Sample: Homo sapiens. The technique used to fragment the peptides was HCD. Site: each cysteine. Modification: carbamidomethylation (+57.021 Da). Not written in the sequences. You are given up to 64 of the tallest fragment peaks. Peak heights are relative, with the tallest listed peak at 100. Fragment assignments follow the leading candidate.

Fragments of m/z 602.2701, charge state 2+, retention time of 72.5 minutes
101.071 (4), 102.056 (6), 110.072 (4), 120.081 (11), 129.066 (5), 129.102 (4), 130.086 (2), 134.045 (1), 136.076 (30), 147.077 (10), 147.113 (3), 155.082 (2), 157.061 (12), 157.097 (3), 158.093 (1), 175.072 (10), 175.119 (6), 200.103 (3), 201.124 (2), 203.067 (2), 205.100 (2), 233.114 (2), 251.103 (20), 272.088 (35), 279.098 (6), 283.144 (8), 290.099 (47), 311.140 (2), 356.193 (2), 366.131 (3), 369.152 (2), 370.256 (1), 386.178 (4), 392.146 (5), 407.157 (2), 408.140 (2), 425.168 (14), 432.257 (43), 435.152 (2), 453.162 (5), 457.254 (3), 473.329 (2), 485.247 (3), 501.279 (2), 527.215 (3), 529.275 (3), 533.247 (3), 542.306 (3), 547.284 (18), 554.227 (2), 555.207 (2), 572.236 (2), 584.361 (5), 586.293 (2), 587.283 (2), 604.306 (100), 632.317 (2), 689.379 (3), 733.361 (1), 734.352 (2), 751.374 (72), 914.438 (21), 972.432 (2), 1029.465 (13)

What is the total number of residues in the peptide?
11 residues in total.

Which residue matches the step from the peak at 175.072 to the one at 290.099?
Peak-to-peak difference 115.027; matches aspartate (D), residue mass 115.027.

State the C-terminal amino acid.
Threonine, symbol T.

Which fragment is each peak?
432.26 -> y4, 547.28 -> y5, 604.31 -> y6, 751.37 -> y7, 914.44 -> y8, 1029.47 -> y9, 175.07 -> b2, 290.10 -> b3, 453.16 -> b4, 102.06 -> y1-H2O, 201.12 -> y2-H2O, 529.28 -> y5-H2O, 586.29 -> y6-H2O, 587.28 -> y6-NH3, 733.36 -> y7-H2O, 734.35 -> y7-NH3, 157.06 -> b2-H2O, 272.09 -> b3-H2O, 435.15 -> b4-H2O, 147.08 -> a2, 425.17 -> a4, 203.07 -> int. SD, 251.10 -> int. DY-CO, 279.10 -> int. DY, 283.14 -> int. YF-CO, 311.14 -> int. YF, 366.13 -> int. SDY, 386.18 -> int. GN(+0.98)GR, 120.08 -> F immonium, 136.08 -> Y immonium

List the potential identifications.
SSDYFGN(+0.98)GRVT, 0.99

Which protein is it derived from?
Pancreatic alpha-amylase (AMY2A, P04746), residues 259 to 269 (other genes whose proteins hold it: 4).

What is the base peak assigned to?
The peak at m/z 604.306 is the ion y6, which here means the last 6 residues (GNGRVT), charge 1+.